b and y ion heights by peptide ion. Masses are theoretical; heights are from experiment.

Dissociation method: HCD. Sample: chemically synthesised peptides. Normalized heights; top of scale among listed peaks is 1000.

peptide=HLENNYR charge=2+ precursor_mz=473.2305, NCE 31
BEGIN PEAKS
* 175.119 -> 334 y1
* 251.150 -> 618 b2
* 338.182 -> 56 y2
* 348.159 -> 40 y5++
* 380.193 -> 32 b3
* 452.225 -> 26 y3
* 494.236 -> 30 b4
* 566.268 -> 241 y4
* 608.279 -> 61 b5
* 695.311 -> 1000 y5
* 771.342 -> 10 b6
* 808.395 -> 801 y6
END PEAKS

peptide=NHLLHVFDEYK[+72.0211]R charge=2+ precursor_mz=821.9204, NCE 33
BEGIN PEAKS
* 175.119 -> 224 y1
* 252.109 -> 1000 b2
* 365.193 -> 868 b3
* 478.277 -> 213 b4
* 538.298 -> 91 y3
* 583.285 -> 57 y8++
* 615.336 -> 136 b5
* 667.341 -> 319 y4
* 696.370 -> 45 y10++
* 714.405 -> 102 b6
* 764.899 -> 47 y11++
* 782.368 -> 116 y5
* 929.436 -> 423 y6
* 976.500 -> 47 b8
* 1028.505 -> 443 y7
* 1105.542 -> 66 b9
* 1165.564 -> 855 y8
* 1278.648 -> 547 y9
* 1391.732 -> 253 y10
END PEAKS

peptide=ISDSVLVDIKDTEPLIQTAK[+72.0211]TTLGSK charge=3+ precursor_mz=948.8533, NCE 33
BEGIN PEAKS
* 147.113 -> 122 y1
* 201.123 -> 237 b2
* 234.145 -> 100 y2
* 291.166 -> 365 y3
* 316.150 -> 122 b3
* 403.182 -> 177 b4
* 403.735 -> 29 y7++
* 404.250 -> 229 y4
* 439.253 -> 17 y8++
* 489.777 -> 22 y9++
* 502.251 -> 389 b5
* 505.298 -> 291 y5
* 553.806 -> 29 y10++
* 593.322 -> 21 b11++
* 606.346 -> 562 y6
* 610.348 -> 29 y11++
* 615.335 -> 176 b6
* 708.367 -> 16 b13++
* 714.403 -> 89 b7
* 715.417 -> 199 y13++
* 756.893 -> 72 b14++
* 806.462 -> 494 y7
* 813.435 -> 19 b15++
* 829.430 -> 158 b8
* 877.499 -> 618 y8
* 942.514 -> 72 b9
* 952.023 -> 73 y17++
* 978.547 -> 1000 y9
* 1008.565 -> 108 y18++
* 1066.078 -> 62 y19++
* 1070.609 -> 37 b10
* 1106.605 -> 986 y10
* 1115.612 -> 78 y20++
* 1172.155 -> 97 y21++
* 1185.636 -> 104 b11
* 1219.689 -> 423 y11
* 1221.689 -> 78 y22++
* 1265.205 -> 29 y23++
* 1286.684 -> 83 b12
* 1322.718 -> 37 y24++
* 1332.773 -> 94 y12
* 1366.234 -> 33 y25++
* 1415.726 -> 323 b13
* 1429.826 -> 476 y13
* 1512.779 -> 36 b14
* 1558.869 -> 59 y14
* 1625.863 -> 117 b15
* 1659.916 -> 45 y15
* 1738.947 -> 61 b16
* 1774.943 -> 81 y16
END PEAKS

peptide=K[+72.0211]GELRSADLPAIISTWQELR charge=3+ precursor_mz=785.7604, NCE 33
BEGIN PEAKS
* 175.119 -> 344 y1
* 258.145 -> 1000 b2
* 387.187 -> 905 b3
* 500.271 -> 287 b4
* 570.306 -> 305 b10++
* 928.505 -> 331 y16++
* 985.047 -> 396 y17++
* 1049.568 -> 250 y18++
END PEAKS